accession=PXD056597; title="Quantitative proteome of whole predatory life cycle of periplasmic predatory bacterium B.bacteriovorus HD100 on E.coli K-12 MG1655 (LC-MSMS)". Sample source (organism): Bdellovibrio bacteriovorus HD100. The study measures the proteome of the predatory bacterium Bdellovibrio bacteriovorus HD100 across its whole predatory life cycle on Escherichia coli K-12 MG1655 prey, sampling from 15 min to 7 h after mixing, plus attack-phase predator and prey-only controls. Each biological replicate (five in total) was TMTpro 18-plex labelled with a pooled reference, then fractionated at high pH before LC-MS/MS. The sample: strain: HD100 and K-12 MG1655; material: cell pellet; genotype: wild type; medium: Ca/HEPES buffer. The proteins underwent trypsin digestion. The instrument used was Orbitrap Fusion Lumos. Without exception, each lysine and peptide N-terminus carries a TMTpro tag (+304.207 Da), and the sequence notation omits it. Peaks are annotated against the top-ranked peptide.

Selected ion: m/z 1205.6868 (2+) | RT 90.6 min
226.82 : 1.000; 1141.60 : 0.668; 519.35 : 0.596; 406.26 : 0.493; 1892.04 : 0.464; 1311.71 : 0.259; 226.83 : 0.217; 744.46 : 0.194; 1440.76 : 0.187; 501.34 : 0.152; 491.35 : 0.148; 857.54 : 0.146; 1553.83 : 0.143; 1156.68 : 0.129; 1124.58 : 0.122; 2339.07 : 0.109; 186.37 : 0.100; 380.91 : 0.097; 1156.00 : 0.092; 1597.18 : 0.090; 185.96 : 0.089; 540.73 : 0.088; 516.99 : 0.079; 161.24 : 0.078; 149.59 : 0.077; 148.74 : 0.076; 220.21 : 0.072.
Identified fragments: 406.26 is b1 | 491.35 is a2 | 501.34 is b2-H2O | 519.35 is b2 | 744.46 is b4 | 857.54 is b5 | 1124.58 is y10-NH3 | 1141.60 is y10 | 1156.68 is b8 | 1311.71 is y12 | 1440.76 is y13 | 1553.83 is y14 | 1892.04 is y17
Candidates:
1. TIPQLLEGLPPAFNTPEIR (probable, 90%)
Chemical formula: C105[13C]7H181N25[15N]2O31 | Calculated monoisotopic mass: 2409.3592 Da | Mass error: -0.1 ppm | Intensity explained: 62% | Bond coverage: 8 of 18 | Source protein: Pmm protein (pmm, Q6MRQ8) | Location: 355-373 | Taxon: Bdellovibrio bacteriovorus | Measured neutral mass: 2409.359 Da | Stretches of unproven order: P3-Q4, P10-R19